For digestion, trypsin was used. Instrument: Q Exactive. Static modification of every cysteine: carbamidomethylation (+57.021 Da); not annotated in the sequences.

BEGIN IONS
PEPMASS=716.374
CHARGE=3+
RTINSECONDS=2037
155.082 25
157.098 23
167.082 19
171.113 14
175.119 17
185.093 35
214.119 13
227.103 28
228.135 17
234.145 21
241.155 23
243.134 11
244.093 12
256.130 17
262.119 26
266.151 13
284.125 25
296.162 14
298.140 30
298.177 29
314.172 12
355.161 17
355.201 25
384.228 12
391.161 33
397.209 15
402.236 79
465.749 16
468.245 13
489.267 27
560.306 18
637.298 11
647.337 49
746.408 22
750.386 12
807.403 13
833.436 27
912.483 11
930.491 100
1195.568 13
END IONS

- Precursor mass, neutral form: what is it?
  2146.100 Da, i.e. (m/z − 1.00728) × 3.

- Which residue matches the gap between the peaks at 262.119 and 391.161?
  Spacing 129.042 -> glutamate (E), residue mass 129.043.

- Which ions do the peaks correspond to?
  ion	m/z
y2 +SK	234.145
y4 +PA	402.236
y5 +S	489.267
y6 +A	560.306
y7 +S	647.337
y8 +V	746.408
y9 +S	833.436
y10 +P	930.491
y10^2	465.749
b2 +FN	262.119
b3 +E	391.161
b5 +FV	637.298
b6 +L	750.386
b7 +G	807.403
y4-18	384.228
y10-18	912.483
int GP	155.082
int PS-28	157.098
int PS-18	167.082
int LG	171.113
int PS	185.093
int PE	227.103
int NE	244.093
int ASP	256.130
int GPE	284.125
int EAL-18	296.162
int PEA	298.140
int LPS	298.177
int EAL	314.172
int GPEA	355.161
int LGPE	397.209

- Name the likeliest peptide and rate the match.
  * FNEFVLGPEALPSVSASPASK [99%]

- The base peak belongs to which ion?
  m/z 930.491 is labelled y10, which refers to the last 10 residues (PSVSASPASK), charge 1+.